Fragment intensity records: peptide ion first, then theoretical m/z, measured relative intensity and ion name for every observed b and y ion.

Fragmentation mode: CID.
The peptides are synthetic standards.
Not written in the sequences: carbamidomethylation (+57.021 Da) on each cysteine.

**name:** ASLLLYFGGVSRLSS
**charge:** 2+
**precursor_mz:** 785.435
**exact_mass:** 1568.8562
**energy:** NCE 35
#1 272.1605[2] b3
#2 306.1660[5] y3
#3 385.2445[3] b4
#4 462.2671[15] y4
#5 498.3286[6] b5
#6 549.2991[23] y5
#7 593.3168[2] y11 2+
#8 632.8561[56] b12 2+
#9 648.3675[8] y6
#10 649.8588[5] y12 2+
#11 661.3920[11] b6
#12 689.3981[65] b13 2+
#13 705.3890[18] y7
#14 706.4008[3] y13 2+
#15 732.9141[100] b14 2+
#16 749.9169[6] y14 2+
#17 762.4105[23] y8
#18 808.4603[6] b7
#19 865.4818[8] b8
#20 909.4789[19] y9
#21 922.5033[5] b9
#22 1021.5717[21] b10
#23 1072.5422[18] y10
#24 1108.6038[16] b11
#25 1185.6262[5] y11
#26 1264.7048[39] b12
#27 1377.7889[19] b13

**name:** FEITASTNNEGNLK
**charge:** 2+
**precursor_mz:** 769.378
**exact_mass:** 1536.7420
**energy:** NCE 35
#1 260.1969[4] y2
#2 277.1183[18] b2
#3 374.2398[2] y3
#4 390.2024[14] b3
#5 431.2613[21] y4
#6 445.2223[3] y8 2+
#7 488.7383[4] y9 2+
#8 491.2500[9] b4
#9 524.2569[8] y10 2+
#10 560.3038[9] y5
#11 562.2871[21] b5
#12 574.7808[15] y11 2+
#13 631.3228[38] y12 2+
#14 649.3192[7] b6
#15 674.3468[17] y6
#16 750.3668[12] b7
#17 788.3897[22] y7
#18 864.4098[7] b8
#19 889.4374[37] y8
#20 976.4694[100] y9
#21 978.4527[9] b9
#22 1047.5065[39] y10
#23 1107.4952[8] b10
#24 1148.5542[50] y11
#25 1164.5167[4] b11
#26 1261.6383[13] y12
#27 1278.5597[8] b12
#28 1390.6809[4] y13
#29 1391.6438[11] b13

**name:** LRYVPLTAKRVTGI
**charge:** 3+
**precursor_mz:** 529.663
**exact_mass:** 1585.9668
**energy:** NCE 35
#1 189.1234[4] y2
#2 266.6657[10] b4 2+
#3 270.1924[14] b2
#4 290.1711[6] y3
#5 315.1921[82] b5 2+
#6 337.2214[14] y6 2+
#7 371.7342[8] b6 2+
#8 372.7400[47] y7 2+
#9 389.2395[4] y4
#10 422.2580[22] b7 2+
#11 423.2638[61] y8 2+
#12 433.2558[24] b3
#13 457.7766[16] b8 2+
#14 521.8240[8] b9 2+
#15 532.3242[37] b4
#16 545.3406[43] y5
#17 577.8664[4] y11 2+
#18 599.8746[20] b10 2+
#19 629.3770[10] b5
#20 649.4088[27] b11 2+
#21 659.3981[31] y12 2+
#22 673.4355[78] y6
#23 699.9326[16] b12 2+
#24 728.4434[67] b13 2+
#25 737.4487[57] y13 2+
#26 742.4610[67] b6
#27 744.4727[100] y7
#28 843.5087[20] b7
#29 845.5203[76] y8
#30 914.5458[14] b8
#31 958.6044[8] y9
#32 1055.6571[4] y10

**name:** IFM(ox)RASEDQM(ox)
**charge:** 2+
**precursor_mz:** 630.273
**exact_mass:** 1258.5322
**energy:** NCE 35
#1 261.1598[9] b2
#2 294.1118[18] y2
#3 408.1952[8] b3
#4 409.1388[48] y3
#5 483.7211[10] b8 2+
#6 500.1971[17] y8 2+
#7 538.1813[25] y4
#8 547.7504[33] b9 2+
#9 564.2963[37] b4
#10 573.7313[27] y9 2+
#11 635.3334[11] b5
#12 696.2505[18] y6
#13 722.3654[47] b6
#14 851.4080[100] b7
#15 852.3516[43] y7
#16 966.4349[64] b8
#17 999.3870[32] y8
#18 1094.4935[88] b9
#19 1146.4554[2] y9

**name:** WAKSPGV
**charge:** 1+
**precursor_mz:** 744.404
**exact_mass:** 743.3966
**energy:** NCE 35
#1 258.1237[3] b2
#2 272.1605[4] y3
#3 359.1925[8] y4
#4 386.2187[26] b3
#5 473.2507[100] b4
#6 487.2875[15] y5
#7 558.3246[1] y6
#8 570.3035[3] b5
#9 627.3250[7] b6

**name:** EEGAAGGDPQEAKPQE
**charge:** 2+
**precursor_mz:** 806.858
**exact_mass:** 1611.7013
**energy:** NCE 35
#1 259.0925[3] b2
#2 316.1139[6] b3
#3 373.1718[14] y3
#4 387.1510[11] b4
#5 463.7325[3] y8 2+
#6 501.2667[11] y4
#7 515.2096[32] b6
#8 521.2460[2] y9 2+
#9 549.7567[6] y10 2+
#10 572.3038[81] y5
#11 613.7860[8] y12 2+
#12 620.7756[13] b13 2+
#13 669.3021[19] b14 2+
#14 677.8153[21] y14 2+
#15 687.2580[13] b8
#16 701.3464[8] y6
#17 733.3313[14] b15 2+
#18 742.3366[41] y15 2+
#19 784.3108[48] b9
#20 912.3694[8] b10
#21 926.4578[17] y8
#22 1041.4847[100] y9
#23 1098.5062[97] y10
#24 1112.4491[19] b12
#25 1155.5277[3] y11
#26 1226.5648[32] y12
#27 1240.5441[29] b13
#28 1297.6019[8] y13
#29 1354.6233[6] y14

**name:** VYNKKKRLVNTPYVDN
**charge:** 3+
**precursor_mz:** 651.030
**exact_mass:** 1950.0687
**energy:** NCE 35
#1 248.0877[5] y2
#2 347.1561[2] y3
#3 565.3638[3] b9 2+
#4 607.2722[55] y5
#5 622.3853[2] b10 2+
#6 633.3719[12] b5
#7 672.9092[9] b11 2+
#8 721.4355[3] b12 2+
#9 802.9672[37] b13 2+
#10 844.9758[5] y14 2+
#11 852.5014[100] b14 2+
#12 910.0149[82] b15 2+

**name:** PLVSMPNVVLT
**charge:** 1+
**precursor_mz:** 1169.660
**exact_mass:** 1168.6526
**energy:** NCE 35
#1 397.2445[2] b4
#2 528.2850[7] b5
#3 625.3378[2] b6
#4 642.3821[49] y6
#5 739.3807[5] b7
#6 773.4226[6] y7
#7 838.4492[40] b8
#8 860.4546[5] y8
#9 937.5176[66] b9
#10 959.5230[2] y9
#11 1050.6016[100] b10

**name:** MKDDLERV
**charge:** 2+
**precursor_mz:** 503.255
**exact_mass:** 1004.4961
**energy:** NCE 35
#1 260.1427[15] b2
#2 274.1874[6] y2
#3 375.1697[8] b3
#4 403.2299[8] y3
#5 437.7351[37] y7 2+
#6 444.7158[18] b7 2+
#7 490.1966[10] b4
#8 516.3140[16] y4
#9 603.2807[3] b5
#10 631.3409[20] y5
#11 732.3232[3] b6
#12 746.3679[100] y6
#13 874.4629[9] y7

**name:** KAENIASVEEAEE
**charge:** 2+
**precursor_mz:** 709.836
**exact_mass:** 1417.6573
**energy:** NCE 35
#1 277.1030[8] y2
#2 314.1767[3] b6 2+
#3 329.1819[6] b3
#4 348.1401[9] y3
#5 357.6927[1] b7 2+
#6 407.2269[2] b8 2+
#7 443.2249[4] b4
#8 471.7482[2] b9 2+
#9 477.1827[13] y4
#10 536.2695[13] b10 2+
#11 556.3090[43] b5
#12 571.7880[39] b11 2+
#13 606.2253[47] y5
#14 627.3461[100] b6
#15 636.3093[80] b12 2+
#16 714.3781[2] b7
#17 792.3257[34] y7
#18 813.4465[68] b8
#19 863.3629[34] y8
#20 942.4891[32] b9
#21 976.4470[6] y9
#22 1071.5317[36] b10
#23 1090.4899[4] y10
#24 1142.5688[53] b11
#25 1219.5325[2] y11
#26 1271.6113[16] b12

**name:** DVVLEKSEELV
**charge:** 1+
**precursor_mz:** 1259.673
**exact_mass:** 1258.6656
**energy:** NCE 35
#1 427.2551[4] b4
#2 556.2977[17] b5
#3 684.3926[8] b6
#4 704.3825[14] y6
#5 771.4247[14] b7
#6 833.4251[9] y7
#7 900.4673[20] b8
#8 946.5092[11] y8
#9 1029.5099[55] b9
#10 1045.5775[9] y9
#11 1142.5940[100] b10
#12 1144.6460[21] y10